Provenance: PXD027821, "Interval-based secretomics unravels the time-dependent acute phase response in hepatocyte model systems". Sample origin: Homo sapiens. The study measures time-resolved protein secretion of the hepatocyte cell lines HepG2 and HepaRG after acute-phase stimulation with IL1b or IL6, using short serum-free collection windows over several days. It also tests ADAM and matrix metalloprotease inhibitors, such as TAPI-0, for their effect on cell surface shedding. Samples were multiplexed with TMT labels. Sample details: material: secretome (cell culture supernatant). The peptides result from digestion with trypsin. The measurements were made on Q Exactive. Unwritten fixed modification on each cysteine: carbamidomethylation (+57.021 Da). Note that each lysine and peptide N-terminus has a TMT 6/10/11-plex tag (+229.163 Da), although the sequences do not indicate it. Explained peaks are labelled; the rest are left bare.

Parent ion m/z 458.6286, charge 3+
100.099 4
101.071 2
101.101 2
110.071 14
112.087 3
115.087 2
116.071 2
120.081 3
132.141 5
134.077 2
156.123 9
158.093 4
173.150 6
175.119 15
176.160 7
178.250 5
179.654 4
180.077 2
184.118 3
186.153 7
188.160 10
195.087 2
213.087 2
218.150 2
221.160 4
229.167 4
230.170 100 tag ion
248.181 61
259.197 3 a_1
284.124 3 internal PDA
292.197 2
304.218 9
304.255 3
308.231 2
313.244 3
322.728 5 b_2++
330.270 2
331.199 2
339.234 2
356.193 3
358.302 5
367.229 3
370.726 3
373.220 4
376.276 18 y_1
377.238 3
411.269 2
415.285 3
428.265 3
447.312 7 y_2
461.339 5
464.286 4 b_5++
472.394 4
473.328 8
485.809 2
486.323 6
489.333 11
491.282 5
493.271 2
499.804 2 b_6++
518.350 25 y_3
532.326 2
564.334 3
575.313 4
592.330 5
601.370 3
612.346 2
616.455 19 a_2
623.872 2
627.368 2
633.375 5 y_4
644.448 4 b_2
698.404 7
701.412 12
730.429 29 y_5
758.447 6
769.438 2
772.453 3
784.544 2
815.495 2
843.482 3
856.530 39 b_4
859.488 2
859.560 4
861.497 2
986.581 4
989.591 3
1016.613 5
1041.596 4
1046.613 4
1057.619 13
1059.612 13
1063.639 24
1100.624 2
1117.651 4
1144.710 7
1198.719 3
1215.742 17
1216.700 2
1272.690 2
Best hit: GKPDAAK, 98%
Modified residues: only the fixed ones
Formula: C53[13C]12H111N12[15N]3O16
Monoisotopic mass: 1372.8647 Da
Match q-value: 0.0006
Protein: High mobility group protein B1 (HMGB1, P09429)
Location: 166-172
Taxon: Homo sapiens
Order not shown by the fragments: G1-K2